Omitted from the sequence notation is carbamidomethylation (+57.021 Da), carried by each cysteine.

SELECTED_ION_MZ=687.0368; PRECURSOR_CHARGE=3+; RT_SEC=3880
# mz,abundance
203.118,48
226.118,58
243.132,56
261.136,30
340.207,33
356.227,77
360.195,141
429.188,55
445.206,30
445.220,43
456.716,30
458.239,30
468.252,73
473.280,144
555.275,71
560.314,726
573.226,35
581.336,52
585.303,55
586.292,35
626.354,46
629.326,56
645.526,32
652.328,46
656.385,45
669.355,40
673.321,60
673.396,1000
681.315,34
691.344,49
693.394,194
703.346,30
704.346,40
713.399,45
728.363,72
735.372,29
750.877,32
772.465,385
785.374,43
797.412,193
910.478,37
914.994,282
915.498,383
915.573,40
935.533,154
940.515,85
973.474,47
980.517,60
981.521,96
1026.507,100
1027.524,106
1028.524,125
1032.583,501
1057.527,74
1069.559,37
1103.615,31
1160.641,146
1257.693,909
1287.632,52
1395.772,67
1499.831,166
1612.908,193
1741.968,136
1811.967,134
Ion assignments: y3+ +ANR = 360.195, y4+ +L = 473.280, y5+ +S = 560.314, y6+ +L = 673.396, y7+ +V = 772.465, y8+ +Y = 935.533, y9+ +P = 1032.583, y10+ +A = 1103.615, y11+ +G = 1160.641, y12+ +P = 1257.693, y13++ +K = 693.394, y14+ +N = 1499.831, y15+ +L = 1612.908, y16+ +E = 1741.968, y17++ +S = 914.994, y18++ +M = 980.517, b10+ = 1027.524, b12+ +PY = 1287.632, y17-NH3+ = 1811.967, b7-NH3+ = 785.374, a2+ = 203.118, internal PGA = 226.118, internal EL = 243.132, internal LNK = 356.227, internal PGAPYV = 585.303, y17++ iso1 = 915.498, b10+ iso1 = 1028.524
Peptide: VMSELNKPGAPYVLSLANR
Chance of being right: 0.99
Mods: none; Molecular formula: C91H151N25O27S; Calculated monoisotopic mass: 2058.0932 Da; Intensity explained: 76%; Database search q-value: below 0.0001

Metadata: The protease used was trypsin. Acquisition instrument: timsTOF Pro.